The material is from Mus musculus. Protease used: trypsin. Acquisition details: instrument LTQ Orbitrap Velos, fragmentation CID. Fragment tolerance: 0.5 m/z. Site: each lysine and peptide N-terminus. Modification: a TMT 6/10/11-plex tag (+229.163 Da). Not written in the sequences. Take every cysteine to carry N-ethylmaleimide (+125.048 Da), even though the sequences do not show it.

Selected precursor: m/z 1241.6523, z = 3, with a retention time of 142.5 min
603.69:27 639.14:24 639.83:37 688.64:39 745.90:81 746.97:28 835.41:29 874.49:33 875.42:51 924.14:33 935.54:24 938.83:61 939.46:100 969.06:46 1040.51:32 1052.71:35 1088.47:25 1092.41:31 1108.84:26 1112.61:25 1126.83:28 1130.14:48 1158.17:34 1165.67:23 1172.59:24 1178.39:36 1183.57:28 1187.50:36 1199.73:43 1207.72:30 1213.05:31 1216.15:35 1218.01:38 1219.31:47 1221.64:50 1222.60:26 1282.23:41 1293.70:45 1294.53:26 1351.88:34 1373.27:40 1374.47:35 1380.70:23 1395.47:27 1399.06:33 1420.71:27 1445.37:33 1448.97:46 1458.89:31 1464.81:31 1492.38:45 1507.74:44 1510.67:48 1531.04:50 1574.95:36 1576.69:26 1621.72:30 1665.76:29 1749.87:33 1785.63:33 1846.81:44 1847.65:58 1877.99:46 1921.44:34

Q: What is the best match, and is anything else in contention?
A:
* IQLWGHQIAVDWAEPEIDVDEDVMQTVK | 99%

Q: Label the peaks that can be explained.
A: b8^2+ = 603.69; b9^2+ = 639.14; b10^2+ = 688.64; b11^2+ = 745.90; y5 = 835.41; b13^2+ = 874.49; y13^2+ = 875.42; y14^2+ = 924.14; b14^2+ = 939.46; b7 = 1092.41; b17^2+ = 1108.84; y18-H2O^2+ = 1165.67; y8 = 1178.39; y9 = 1293.70; y9 13C = 1294.53; b22^2+ = 1395.47; y23^2+ = 1448.97; y11 = 1507.74; b24^2+ = 1510.67; b27-NH3^2+ or b27-H2O^2+ = 1665.76; y13 = 1749.87; y14 = 1846.81; y14 13C = 1847.65

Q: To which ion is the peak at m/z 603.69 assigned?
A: You are looking at b8^2+ at m/z 603.69, which corresponds to the first 8 residues (IQLWGHQI), charge 2+.

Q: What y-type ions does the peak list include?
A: y5, y8, y9, y11, y13, y14 and y23.